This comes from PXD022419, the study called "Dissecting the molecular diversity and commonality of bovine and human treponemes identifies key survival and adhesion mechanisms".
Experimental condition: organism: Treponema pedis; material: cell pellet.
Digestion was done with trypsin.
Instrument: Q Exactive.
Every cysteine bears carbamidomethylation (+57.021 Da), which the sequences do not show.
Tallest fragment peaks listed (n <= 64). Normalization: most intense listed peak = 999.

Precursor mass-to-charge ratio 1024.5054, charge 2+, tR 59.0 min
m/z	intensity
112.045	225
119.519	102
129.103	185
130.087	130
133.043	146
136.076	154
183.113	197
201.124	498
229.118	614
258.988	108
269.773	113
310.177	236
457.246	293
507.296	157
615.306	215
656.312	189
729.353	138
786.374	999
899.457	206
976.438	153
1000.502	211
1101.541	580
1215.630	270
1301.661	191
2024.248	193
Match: LDLSGCTSLTTIGNSAFYK
Conf.: about even, 50%
Also possible: IDLSGCTSLTTIGNSAFYK (about even, 50%)
Leucine and isoleucine cannot be told apart here.
Assignments, taking the likeliest candidate:
mz,ion
129.103,y1-H2O
130.087,y1-NH3
133.043,immonium C(cam)
136.076,immonium Y
201.124,a2
229.118,b2
310.177,y2
457.246,y3
615.306,y5
729.353,y6
786.374,y7
899.457,y8
1000.502,y9
1101.541,y10
1301.661,y12